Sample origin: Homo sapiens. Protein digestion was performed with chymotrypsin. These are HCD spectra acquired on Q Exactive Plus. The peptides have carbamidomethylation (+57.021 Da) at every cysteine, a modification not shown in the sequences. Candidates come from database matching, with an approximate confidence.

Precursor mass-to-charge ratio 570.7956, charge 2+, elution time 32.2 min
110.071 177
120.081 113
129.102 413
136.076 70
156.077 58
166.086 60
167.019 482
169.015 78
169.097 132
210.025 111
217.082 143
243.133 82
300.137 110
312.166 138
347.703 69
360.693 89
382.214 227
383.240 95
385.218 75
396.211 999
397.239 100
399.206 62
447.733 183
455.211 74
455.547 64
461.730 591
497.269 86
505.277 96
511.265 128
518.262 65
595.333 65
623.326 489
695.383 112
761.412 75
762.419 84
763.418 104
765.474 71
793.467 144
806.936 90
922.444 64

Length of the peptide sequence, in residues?
10 residues.

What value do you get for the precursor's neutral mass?
Mass (neutral) 1139.577 Da, computed as (m/z − 1.00728) × 2.

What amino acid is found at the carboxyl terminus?
Threonine, T.

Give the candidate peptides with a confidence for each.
{"RLDTHPAMVT": "99%"}

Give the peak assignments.
- H immonium, 110.071
- internal PA, 169.097
- internal DT, 217.082
- internal PAM, 300.137
- b5^2+, 312.166
- b6^2+, 360.693
- b3, 385.218
- b7^2+, 396.211
- internal PAMV, 399.206
- b8^2+, 461.730
- b9^2+, 511.265
- y5, 518.262
- a5, 595.333
- b5, 623.326

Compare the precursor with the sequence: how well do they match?
We calculate m/z 570.7951, so the error is +0.8 ppm.

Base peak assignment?
The signal at m/z 396.211 is annotated b7^2+: the first 7 residues (RLDTHPA), charge 2+.

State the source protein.
Heat shock protein 75 kDa, mitochondrial (TRAP1, Q12931), residues 602 to 611.

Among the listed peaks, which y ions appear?
y5.